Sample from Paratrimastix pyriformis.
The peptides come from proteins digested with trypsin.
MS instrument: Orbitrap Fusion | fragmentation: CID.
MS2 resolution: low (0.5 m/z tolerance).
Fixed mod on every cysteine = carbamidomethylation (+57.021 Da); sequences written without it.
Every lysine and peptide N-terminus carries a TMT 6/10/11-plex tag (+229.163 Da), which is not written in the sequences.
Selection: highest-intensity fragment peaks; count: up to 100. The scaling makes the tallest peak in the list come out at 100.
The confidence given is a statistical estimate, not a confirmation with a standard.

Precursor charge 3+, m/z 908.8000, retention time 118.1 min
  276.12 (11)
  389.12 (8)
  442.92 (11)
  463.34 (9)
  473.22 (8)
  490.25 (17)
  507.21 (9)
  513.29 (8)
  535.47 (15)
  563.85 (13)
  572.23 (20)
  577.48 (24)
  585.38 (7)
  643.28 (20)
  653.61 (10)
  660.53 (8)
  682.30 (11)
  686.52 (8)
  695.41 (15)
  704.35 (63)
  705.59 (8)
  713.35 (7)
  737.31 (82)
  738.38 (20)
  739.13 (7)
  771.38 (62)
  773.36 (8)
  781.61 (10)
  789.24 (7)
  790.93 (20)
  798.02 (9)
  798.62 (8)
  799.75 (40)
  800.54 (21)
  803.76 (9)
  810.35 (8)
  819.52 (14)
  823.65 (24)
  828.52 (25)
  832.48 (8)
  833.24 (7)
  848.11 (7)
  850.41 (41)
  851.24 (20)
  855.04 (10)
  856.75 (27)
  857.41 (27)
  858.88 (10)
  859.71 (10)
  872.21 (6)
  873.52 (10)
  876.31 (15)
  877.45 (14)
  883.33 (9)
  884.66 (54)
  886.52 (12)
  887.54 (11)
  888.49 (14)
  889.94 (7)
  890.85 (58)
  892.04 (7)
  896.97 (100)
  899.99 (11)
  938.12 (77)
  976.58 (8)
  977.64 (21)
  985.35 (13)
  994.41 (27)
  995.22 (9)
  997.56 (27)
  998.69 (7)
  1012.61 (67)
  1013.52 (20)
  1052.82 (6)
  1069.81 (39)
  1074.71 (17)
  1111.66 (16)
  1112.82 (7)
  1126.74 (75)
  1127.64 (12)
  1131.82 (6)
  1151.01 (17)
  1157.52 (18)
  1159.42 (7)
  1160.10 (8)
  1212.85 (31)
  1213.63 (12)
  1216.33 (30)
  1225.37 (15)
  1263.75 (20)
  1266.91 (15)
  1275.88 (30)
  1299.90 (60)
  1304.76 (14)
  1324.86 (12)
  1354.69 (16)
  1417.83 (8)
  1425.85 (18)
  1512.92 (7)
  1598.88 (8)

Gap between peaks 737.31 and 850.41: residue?
Observed difference: 113.10. Matching residue: leucine or isoleucine (L/I). Residue mass: 113.08.

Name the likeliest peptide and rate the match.
1) NEVAQLQGGPTTSTNFICSTLTR [99%]

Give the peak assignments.
276.12,y2
490.25,y4
577.48,y5
643.28,b4
704.35,b12-H2O 2+
713.35,b12 2+
737.31,y6
738.38,y6 13C
771.38,b5
798.62,b14-H2O 2+
799.75,y14 2+
828.52,y15 2+
832.48,y7-H2O
848.11,y16-H2O 2+
850.41,y7
851.24,y7 13C
857.41,y16 2+
884.66,b6
938.12,b16 2+
977.64,y18 2+
997.56,y8
998.69,y8 13C
1012.61,b7
1013.52,b7 13C
1052.82,b8-NH3
1069.81,b8
1074.71,b18 2+
1111.66,y9
1112.82,y9 13C
1126.74,b9 or y21 2+
1212.85,y10
1216.33,b21-H2O 2+
1225.37,b21 2+
1266.91,b22-H2O 2+
1275.88,b22 2+
1299.90,y11
1324.86,b11
1425.85,b12
1512.92,b13
1598.88,y14